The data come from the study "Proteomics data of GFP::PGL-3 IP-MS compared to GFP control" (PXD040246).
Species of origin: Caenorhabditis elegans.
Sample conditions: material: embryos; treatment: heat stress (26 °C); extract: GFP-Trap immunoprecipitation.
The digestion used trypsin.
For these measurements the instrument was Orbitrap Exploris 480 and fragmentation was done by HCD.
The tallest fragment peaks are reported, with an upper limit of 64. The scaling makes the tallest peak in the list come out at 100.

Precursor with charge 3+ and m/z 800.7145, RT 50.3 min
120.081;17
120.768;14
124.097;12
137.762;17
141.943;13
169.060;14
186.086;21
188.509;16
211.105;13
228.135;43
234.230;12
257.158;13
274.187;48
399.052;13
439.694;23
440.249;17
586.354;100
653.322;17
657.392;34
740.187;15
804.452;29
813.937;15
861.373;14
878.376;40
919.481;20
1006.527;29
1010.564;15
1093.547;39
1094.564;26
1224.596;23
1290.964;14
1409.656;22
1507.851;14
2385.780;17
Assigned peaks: 586.354 = y5, 657.392 = y6 +A, 804.452 = y7 +F, 919.481 = y8 +D, 1006.527 = y9 +S, 1093.547 = y10 +S, 1224.596 = y11 +M, 1409.656 = y13 +GQ, 228.135 = b2 +VQ, 878.376 = b8, 257.158 = y2-H2O, 211.105 = b2-NH3, 861.373 = b8-NH3, 186.086 = int NA, 440.249 = int PTLQ, 120.081 = Imm-F
Assignment: VQYAAC(cam)NAIGQMSSDFAPTLQK
Reliability: probable
Next best: nothing close
Mods: carbamidomethylation on C6; Chemical formula: C103H162N28O34S2; Error: -1.4 ppm; Share of listed intensity explained: 60%; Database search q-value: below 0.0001; Taxon: Caenorhabditis elegans; Observed mass: 2399.122 Da